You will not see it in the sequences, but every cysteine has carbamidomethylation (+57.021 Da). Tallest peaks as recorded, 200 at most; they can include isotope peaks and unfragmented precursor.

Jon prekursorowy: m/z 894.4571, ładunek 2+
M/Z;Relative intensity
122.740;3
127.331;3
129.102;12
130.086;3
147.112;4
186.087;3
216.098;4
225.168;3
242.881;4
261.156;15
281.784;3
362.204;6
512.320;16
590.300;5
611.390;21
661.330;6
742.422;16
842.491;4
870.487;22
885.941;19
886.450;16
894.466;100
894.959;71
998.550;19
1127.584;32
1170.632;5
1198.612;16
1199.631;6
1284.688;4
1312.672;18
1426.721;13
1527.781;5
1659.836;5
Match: RILEVMQQEANNTNK, 0.99
Precursor error: +0.0 ppm; Neutral mass: 1786.900 Da
Peak annotations: {"129.102": "y1-H2O+", "130.086": "y1-NH3+", "147.112": "y1+", "186.087": "internal-AN", "216.098": "internal-NT", "261.156": "y2+", "362.204": "y3+", "512.320": "b4+", "590.300": "y5+", "611.390": "b5+", "661.330": "y6+", "742.422": "b6+", "842.491": "a7+", "870.487": "b7+", "885.941": "p-NH3++", "886.450": "p-NH3++ 13C", "998.550": "b8+", "1127.584": "b9+", "1170.632": "a10+", "1198.612": "b10+", "1312.672": "b11+", "1426.721": "b12+", "1527.781": "b13+"}

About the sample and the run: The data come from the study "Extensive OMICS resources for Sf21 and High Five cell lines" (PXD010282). Organisms in this study: Spodoptera frugiperda and Trichoplusia ni. Sample conditions: strain: High Five; material: cells; extract: tryptic peptides, high pH reversed-phase prefractionated; method: MaxQuant Andromeda peak list, HCD FTMS. The enzyme used for digestion was trypsin. The software merged each recognised isotope cluster into one peak at charge 1.